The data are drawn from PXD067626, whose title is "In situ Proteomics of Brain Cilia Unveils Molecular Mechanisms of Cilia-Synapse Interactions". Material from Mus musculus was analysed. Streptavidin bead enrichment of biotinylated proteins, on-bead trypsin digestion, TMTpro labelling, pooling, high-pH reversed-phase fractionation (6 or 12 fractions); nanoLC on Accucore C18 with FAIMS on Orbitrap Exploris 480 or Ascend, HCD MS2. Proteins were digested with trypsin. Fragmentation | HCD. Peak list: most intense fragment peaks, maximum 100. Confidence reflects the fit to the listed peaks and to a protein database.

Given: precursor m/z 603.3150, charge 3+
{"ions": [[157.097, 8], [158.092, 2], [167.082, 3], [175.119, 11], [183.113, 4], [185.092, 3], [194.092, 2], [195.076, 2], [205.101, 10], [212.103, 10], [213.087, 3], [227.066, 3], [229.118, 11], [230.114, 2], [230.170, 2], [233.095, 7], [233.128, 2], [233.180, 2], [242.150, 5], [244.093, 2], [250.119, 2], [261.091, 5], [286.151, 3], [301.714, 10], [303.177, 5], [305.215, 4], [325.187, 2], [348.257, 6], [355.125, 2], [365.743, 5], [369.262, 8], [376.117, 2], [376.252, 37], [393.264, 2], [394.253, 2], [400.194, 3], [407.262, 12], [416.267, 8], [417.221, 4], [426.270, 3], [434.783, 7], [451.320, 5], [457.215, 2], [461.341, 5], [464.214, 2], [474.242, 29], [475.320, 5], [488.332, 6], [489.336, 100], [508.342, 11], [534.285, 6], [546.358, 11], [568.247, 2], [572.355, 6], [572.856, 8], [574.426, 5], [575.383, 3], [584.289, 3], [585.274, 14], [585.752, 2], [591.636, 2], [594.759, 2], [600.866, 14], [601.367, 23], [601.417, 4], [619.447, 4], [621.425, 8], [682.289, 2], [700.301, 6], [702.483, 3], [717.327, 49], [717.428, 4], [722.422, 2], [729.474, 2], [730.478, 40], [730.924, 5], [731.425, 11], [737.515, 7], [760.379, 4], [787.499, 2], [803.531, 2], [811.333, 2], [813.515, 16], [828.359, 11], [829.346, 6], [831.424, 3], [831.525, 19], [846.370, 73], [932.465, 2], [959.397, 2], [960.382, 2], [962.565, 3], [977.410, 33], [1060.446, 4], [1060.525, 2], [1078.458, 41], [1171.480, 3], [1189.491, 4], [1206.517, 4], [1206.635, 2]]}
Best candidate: [+304.2071]-ALLQTMEDQGNQR (confidence 99%)
Modified residues: a TMTpro tag on the N-terminus; Molecular formula: C68[13C]7H127N21[15N]2O26S; Monoisotopic mass: 1806.9219 Da; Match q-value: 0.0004; Protein match: Importin-5 (Ipo5, Q8BKC5); Species: Mus musculus; Precursor neutral mass: 1806.923 Da; Order not fixed by the main ion series: none
Fragment matches:
ion	m/z
y(1)	175.119
y(2)	303.177
y(3)	417.221
y(4)	474.242
y(6)	717.327
y(7)	846.370
y(8)	977.410
y(9)	1078.458
y(10)	1206.517
b(1)	376.252
b(2)	489.336
b(4)	730.478
b(5)	831.525
b(6)	962.565
b(8)	1206.635
y(1)-NH3	158.092
y(2)-NH3	286.151
y(3)-NH3	400.194
y(4)-NH3	457.215
y(5)-NH3	585.274
y(6)-NH3	700.301
y(7)-H2O	828.359
y(7)-NH3	829.346
y(8)-H2O	959.397
y(8)-NH3	960.382
y(9)-H2O	1060.446
y(10)-NH3	1189.491
y(10)-H2O++	594.759
b(5)-H2O	813.515
a(1)	348.257
a(2)	461.341
a(3)	574.426
a(4)	702.483
a(5)	803.531
internal TM-CO	205.101
internal QT-H2O	212.103
internal QT	230.114
internal TM	233.095
internal LQ	242.150
internal DQ	244.093
internal ME	261.091
internal MED	376.117
cleaved tag	305.215